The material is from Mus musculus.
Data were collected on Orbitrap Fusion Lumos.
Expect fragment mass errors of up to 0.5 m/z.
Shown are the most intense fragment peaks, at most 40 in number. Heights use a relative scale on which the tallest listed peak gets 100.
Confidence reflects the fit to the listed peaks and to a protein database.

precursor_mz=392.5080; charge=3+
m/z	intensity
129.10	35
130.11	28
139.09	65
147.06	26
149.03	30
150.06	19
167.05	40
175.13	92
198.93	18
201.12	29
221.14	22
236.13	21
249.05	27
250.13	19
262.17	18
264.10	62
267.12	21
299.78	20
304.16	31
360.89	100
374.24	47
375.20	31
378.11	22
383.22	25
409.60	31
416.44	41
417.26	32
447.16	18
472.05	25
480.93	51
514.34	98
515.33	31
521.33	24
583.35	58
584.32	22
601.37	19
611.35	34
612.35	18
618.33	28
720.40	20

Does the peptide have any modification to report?
Yes, specifically phosphorylation on S5.

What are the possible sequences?
VEEHS[Phospho]PLER
Est. probability: 0.99
Also possible: nothing close

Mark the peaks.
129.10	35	unknown
130.11	28	unknown
139.09	65	unknown
147.06	26	unknown
149.03	30	unknown
150.06	19	unknown
167.05	40	unknown
175.13	92	y1
198.93	18	unknown
201.12	29	a2
221.14	22	unknown
236.13	21	unknown
249.05	27	unknown
250.13	19	unknown
262.17	18	unknown
264.10	62	unknown
267.12	21	unknown
299.78	20	unknown
304.16	31	y2
360.89	100	y6-H3PO4^2
374.24	47	unknown
375.20	31	unknown
378.11	22	unknown
383.22	25	unknown
409.60	31	y6^2
416.44	41	unknown
417.26	32	unknown
447.16	18	unknown
472.05	25	unknown
480.93	51	unknown
514.34	98	y4
515.33	31	y4+i
521.33	24	unknown
583.35	58	unknown
584.32	22	unknown
601.37	19	unknown
611.35	34	unknown
612.35	18	unknown
618.33	28	unknown
720.40	20	y6-H3PO4

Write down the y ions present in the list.
y1, y2, y4 and y6.

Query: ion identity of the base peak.
m/z 360.89 is y6-H3PO4^2: the last 6 residues (HSPLER), charge 2+ after loss of phosphoric acid.

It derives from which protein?
Voltage-dependent L-type calcium channel subunit beta-3 (Cacnb3, P54285), residues 389 to 397.

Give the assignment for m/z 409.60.
m/z 409.60, ion y6^2, the last 6 residues (HSPLER), charge 2+.